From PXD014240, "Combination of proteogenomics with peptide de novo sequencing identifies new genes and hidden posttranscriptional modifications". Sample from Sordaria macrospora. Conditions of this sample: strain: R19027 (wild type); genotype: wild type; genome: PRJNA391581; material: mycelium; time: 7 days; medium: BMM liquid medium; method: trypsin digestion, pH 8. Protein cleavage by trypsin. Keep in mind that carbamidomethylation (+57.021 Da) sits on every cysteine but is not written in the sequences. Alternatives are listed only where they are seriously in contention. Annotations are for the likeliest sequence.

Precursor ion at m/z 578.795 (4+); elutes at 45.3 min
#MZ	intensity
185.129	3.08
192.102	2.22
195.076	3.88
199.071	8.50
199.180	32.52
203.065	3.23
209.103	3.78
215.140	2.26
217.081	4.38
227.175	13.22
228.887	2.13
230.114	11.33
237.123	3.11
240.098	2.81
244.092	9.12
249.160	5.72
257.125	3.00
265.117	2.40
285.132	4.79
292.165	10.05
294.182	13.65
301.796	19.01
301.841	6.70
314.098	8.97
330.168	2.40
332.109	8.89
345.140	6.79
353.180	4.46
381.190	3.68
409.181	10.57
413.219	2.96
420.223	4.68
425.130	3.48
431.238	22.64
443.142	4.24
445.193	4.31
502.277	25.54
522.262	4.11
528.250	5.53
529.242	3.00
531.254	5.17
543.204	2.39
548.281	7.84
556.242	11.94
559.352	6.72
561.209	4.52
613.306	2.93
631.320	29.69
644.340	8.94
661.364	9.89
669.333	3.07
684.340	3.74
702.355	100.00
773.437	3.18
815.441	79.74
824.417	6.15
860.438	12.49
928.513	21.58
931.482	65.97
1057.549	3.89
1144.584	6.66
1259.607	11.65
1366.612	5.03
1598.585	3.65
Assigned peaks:
294.182,y2
431.238,y3
502.277,y4
631.320,y5
702.355,y6
815.441,y7
928.513,y8
1057.549,y9
1144.584,y10
1259.607,y11
292.165,b2
420.223,b3
548.281,b4
661.364,b5
824.417,b6
613.306,y5-H2O
684.340,y6-H2O
531.254,b4-NH3
644.340,b5-NH3
1366.612,b11-H2O
185.129,int(IA)
199.071,int(SE-H2O)
199.180,int(II-CO)
203.065,int(DS)
209.103,int(AH)
217.081,int(SE)
227.175,int(II)
230.114,int(TQ)
237.123,int(YT-CO)
244.092,int(QD)
257.125,int(QQ)
265.117,int(YT)
285.132,int(HF)
314.098,int(DSE-H2O)
330.168,int(SEI)
332.109,int(DSE)
345.140,int(TQD)
409.181,int(AEAH)
445.193,int(DSEI)
Top hit: YKQQLYTQDSEIIAEAHFK (prob. 0.99)
PTMs: none | Formula: C105H158N26O33 | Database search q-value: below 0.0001 | Observed mass: 2311.151 Da | Stretches of unproven order: Y1-K2, T7-Q8, F18-K19